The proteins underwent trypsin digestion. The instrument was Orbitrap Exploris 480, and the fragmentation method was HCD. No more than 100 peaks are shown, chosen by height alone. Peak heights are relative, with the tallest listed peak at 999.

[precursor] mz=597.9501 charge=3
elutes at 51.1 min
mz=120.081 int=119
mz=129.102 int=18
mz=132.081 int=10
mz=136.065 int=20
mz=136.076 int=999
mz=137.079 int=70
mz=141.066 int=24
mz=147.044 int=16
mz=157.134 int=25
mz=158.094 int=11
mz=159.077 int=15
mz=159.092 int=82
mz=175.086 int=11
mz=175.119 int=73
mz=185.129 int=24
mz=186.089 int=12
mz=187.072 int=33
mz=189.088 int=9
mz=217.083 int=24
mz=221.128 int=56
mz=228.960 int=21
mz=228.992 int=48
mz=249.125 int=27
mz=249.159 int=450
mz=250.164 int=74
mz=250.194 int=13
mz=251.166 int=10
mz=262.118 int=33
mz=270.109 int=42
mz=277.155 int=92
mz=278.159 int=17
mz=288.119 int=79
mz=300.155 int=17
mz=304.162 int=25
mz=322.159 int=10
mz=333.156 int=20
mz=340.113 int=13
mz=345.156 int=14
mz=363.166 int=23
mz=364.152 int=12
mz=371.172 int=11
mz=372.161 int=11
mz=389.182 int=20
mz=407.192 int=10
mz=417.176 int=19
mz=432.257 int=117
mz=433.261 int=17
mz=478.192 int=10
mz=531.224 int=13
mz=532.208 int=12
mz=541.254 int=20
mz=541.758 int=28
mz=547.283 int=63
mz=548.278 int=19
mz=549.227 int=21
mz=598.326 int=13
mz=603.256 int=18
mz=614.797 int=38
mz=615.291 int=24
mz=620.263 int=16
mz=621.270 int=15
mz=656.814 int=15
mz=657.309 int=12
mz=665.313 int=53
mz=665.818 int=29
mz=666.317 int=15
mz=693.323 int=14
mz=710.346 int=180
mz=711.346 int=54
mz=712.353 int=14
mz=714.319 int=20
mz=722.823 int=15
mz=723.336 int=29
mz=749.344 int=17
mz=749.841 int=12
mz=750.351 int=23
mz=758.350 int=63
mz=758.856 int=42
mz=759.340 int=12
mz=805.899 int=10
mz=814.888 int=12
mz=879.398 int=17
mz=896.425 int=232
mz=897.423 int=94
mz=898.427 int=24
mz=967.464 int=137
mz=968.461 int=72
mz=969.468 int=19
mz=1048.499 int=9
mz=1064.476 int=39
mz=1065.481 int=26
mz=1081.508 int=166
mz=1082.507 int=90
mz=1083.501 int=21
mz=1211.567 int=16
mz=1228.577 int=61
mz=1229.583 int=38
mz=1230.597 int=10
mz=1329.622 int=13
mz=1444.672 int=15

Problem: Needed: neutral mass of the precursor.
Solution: 1790.828 Da; that is (m/z − 1.00728) times 3.

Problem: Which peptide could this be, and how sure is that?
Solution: YLADTFNAWYDKER, probability 0.99

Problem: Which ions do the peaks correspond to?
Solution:
120.08 F immonium
136.08 Y immonium
137.08 Y immonium 13C
157.13 LA-CO internal
158.09 y(1)-NH3
159.08 AD-CO internal
159.09 W immonium
175.12 y(1)
185.13 LA internal
186.09 NA internal
187.07 AD internal
189.09 DT-CO internal
217.08 DT internal
221.13 TF-CO internal
249.13 TF internal
249.16 a(2)
250.16 a(2) 13C
251.17 a(2) 13C2
262.12 FN internal
270.11 ADT-H2O internal
277.16 b(2)
278.16 b(2) 13C
288.12 ADT internal
300.16 LAD internal
304.16 y(2)
333.16 FNA internal
345.16 TFN-H2O internal
363.17 TFN internal
364.15 DTF internal
407.19 YDK internal
432.26 y(3)
433.26 y(3) 13C
478.19 DTFN internal
541.25 y(8)(2+)
547.28 y(4)
614.80 y(9)(2+)
665.31 y(10)(2+)
665.82 y(10)(2+) 13C
666.32 y(10)(2+) 13C2
693.32 b(6)-H2O
710.35 y(5)
711.35 y(5) 13C
712.35 y(5) 13C2
714.32 y(11)-NH3(2+)
722.82 y(11)(2+)
749.34 y(12)-H2O(2+)
749.84 y(12)-H2O(2+) 13C
758.35 y(12)(2+)
758.86 y(12)(2+) 13C
814.89 y(13)(2+)
879.40 b(8)-NH3
896.43 b(8)
897.42 b(8) 13C
898.43 b(8) 13C2
967.46 y(7)
968.46 y(7) 13C
969.47 y(7) 13C2
1064.48 b(9)-H2O
1065.48 b(9)-H2O 13C
1081.51 y(8)
1082.51 y(8) 13C
1228.58 y(9)
1229.58 y(9) 13C
1230.60 y(9) 13C2
1329.62 y(10)

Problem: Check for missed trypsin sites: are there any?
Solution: Yes; the enzyme missed 1, after K12.

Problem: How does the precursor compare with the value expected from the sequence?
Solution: Using the theoretical m/z of 597.9494, one obtains an error of +1.2 ppm.

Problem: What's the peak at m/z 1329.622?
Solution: m/z 1329.622: y(10), the last 10 residues (TFNAWYDKER), charge 1+.

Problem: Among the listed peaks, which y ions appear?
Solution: y1, y2, y3, y4, y5, y7, y8, y9, y10, y11, y12 and y13.